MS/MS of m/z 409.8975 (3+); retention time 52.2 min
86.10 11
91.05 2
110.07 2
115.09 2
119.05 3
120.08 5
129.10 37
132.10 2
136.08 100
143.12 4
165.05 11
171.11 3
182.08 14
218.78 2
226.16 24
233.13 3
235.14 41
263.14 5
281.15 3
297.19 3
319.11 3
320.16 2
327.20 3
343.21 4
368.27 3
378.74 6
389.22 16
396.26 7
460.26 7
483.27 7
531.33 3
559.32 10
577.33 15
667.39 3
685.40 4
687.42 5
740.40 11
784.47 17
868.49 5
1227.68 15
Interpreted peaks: imm. Y 136.08, a2 235.14, int(PK) 226.16, int(YPK) 389.22, precursor 1227.68, y5 577.33, y1 182.08, y6 740.40, int(PKAV) 396.26, y8++ 483.27, int(YPKA) 460.26, b2 263.14, y7 868.49, int(PKYPKA) 685.40, int(AV-CO) 143.12, int(PKA) 297.19, y2 281.15, int(AV) 171.11
Interpretation: VYPKYPKAVY, 0.99
Elemental formula: C62H90N12O14
Mass error: +0.6 ppm
Share of listed intensity explained: 67%
Backbone bonds with an ion: 6 of 9
From protein: Refilin-B (RFLNB, Q8N5W9)
Residues: 169-178
Order taken from the database: V1-Y2, P6-A8

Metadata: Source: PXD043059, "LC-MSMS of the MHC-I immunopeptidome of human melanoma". Species sampled: Homo sapiens. Protease digestion: not performed. Mass spectrometer: orbitrap.